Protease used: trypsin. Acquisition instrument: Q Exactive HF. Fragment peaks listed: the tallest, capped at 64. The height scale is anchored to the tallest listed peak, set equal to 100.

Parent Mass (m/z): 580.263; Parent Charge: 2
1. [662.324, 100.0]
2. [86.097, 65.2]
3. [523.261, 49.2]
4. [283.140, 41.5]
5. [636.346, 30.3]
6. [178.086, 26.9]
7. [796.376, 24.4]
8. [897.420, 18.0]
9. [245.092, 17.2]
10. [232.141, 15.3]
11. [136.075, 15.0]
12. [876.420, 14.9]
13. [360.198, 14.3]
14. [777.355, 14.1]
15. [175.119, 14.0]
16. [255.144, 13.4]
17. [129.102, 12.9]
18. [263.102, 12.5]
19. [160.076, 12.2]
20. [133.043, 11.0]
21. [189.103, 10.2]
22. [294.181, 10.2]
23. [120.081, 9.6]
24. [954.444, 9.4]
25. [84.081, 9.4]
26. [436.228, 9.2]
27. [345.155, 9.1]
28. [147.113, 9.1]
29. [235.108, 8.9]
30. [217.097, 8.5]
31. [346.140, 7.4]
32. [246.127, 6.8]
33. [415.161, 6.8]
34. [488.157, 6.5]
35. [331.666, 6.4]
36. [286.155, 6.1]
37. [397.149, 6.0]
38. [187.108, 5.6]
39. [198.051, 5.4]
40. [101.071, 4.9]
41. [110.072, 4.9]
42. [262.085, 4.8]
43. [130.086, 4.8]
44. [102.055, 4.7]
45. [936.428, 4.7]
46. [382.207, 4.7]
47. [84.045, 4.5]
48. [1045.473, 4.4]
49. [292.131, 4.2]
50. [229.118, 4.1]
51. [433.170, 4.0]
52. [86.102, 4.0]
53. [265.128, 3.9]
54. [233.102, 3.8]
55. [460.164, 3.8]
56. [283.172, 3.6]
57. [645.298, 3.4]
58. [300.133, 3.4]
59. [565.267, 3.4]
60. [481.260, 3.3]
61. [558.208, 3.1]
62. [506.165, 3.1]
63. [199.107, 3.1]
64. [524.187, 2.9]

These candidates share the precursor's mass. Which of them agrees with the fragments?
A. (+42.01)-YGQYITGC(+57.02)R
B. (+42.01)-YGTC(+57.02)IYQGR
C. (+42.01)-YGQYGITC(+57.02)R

Option: B; peptide: (+42.01)-YGTC(+57.02)IYQGR.

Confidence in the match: 0.85
Fragment matches:
- 84.045: imm. Q-NH3
- 86.097: imm. L/I
- 101.071: imm. Q
- 133.043: imm. C(cam)
- 136.075: imm. Y
- 175.119: y1
- 178.086: a1
- 232.141: y2
- 235.108: a2
- 245.092: b2-H2O
- 262.085: internal TC(+57.02)
- 263.102: b2
- 292.131: internal YQ
- 346.140: b3-H2O
- 360.198: y3
- 506.165: b4-H2O
- 523.261: y4
- 636.346: y5
- 796.376: y6
- 897.420: y7
- 936.428: y8-H2O
- 954.444: y8